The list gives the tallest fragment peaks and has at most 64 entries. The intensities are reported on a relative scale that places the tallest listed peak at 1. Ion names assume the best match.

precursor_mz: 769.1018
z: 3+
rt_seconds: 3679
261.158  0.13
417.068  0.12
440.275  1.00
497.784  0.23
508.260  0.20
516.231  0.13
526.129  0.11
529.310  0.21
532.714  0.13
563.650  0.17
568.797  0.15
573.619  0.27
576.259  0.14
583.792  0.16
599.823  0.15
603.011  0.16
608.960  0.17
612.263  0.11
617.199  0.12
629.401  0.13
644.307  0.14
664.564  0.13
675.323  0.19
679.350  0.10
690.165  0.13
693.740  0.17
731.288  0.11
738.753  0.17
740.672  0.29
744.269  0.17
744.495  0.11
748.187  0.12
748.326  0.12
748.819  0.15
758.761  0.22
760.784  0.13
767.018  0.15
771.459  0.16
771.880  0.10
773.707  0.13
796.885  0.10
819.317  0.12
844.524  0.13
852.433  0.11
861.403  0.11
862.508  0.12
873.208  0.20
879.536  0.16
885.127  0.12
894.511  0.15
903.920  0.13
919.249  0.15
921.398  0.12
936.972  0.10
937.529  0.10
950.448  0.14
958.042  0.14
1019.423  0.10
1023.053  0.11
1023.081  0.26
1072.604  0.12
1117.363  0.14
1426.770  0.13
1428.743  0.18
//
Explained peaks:
440.275	y3
497.784	y8++
879.536	y7
1426.770	b13
Candidates:
1. LLTLVVTDLVDEDLVLNHRK 0.50
2. LRPIPITASVEIQEPSSRRR 0.10

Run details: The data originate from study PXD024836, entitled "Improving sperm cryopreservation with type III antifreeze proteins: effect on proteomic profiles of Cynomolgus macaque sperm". Recorded for this sample: organism: Macaca fascicularis; material: sperm. Protease for the digest: trypsin. Recorded on timsTOF Pro.